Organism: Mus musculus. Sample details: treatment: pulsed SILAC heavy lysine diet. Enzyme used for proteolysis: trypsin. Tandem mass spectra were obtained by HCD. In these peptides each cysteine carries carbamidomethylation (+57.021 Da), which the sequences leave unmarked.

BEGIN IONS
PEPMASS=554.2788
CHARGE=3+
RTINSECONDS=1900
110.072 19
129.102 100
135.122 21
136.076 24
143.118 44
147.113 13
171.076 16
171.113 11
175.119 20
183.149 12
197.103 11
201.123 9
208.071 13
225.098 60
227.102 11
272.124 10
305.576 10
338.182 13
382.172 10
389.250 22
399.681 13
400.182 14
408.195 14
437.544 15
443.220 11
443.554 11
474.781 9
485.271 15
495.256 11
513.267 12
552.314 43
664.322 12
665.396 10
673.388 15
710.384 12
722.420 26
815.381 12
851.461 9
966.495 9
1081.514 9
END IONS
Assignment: SHLNKDDEGLYTLR
How sure: high, 99%
Calculated mass: 1659.8216 Da; Intensity explained: 38%; Backbone bonds with an ion: 10 of 13; Protein match: Myomesin 2 (Myom2, Q14BI5); Taxon: Mus musculus; Measured neutral mass: 1659.815 Da; Peptide ends: one end was not made by the enzyme; Residues the ladder does not order: S1-H2, N4-K5, T12-L13
Assignments:
immonium H: 110.072
immonium Y: 136.076
y1: 175.119
a2: 197.103
b2: 225.098
b3: 338.182
y3: 389.250
y4: 552.314
y5: 665.396
y6: 722.420
y7: 851.461
y8: 966.495
y9: 1081.514